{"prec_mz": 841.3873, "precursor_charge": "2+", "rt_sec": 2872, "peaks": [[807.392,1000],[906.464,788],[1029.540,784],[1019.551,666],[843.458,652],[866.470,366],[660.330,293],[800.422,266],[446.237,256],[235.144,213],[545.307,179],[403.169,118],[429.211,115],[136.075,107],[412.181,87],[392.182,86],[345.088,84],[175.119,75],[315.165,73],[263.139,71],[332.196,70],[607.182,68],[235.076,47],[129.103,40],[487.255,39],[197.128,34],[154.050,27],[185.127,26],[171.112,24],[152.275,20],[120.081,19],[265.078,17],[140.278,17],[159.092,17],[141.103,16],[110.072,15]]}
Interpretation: GADC(cam)C(cam)VLVFDVNNAK (confidence 0.99)
Elemental formula: C70H112N20O24S2 | Theoretical neutral mass: 1680.7600 Da | Precursor error: +0.0 ppm | Explained intensity: 52% | From protein: GTP-binding protein YPTC5 (YPTC5, Q39573) | Protein positions: 80-94 | Observed mass: 1680.760 Da
Explained peaks:
807.392: y7
906.464: y8
1019.551: y9
660.330: y6
446.237: y4
545.307: y5
429.211: y4-17
315.165: y3-17
332.196: y3
129.103: y1-18
120.081: imm(F)

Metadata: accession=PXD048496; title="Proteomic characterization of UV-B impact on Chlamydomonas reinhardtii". Sample origin: Chlamydomonas reinhardtii. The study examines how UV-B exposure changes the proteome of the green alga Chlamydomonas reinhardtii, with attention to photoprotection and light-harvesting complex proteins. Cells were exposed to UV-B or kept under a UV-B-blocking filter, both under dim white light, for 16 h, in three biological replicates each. The sample: material: cells, membrane-enriched pellet; treatment: control (UV-B blocked); time: 16 h; medium: High Salt Medium. Digestion: trypsin. Acquired on Q Exactive HF.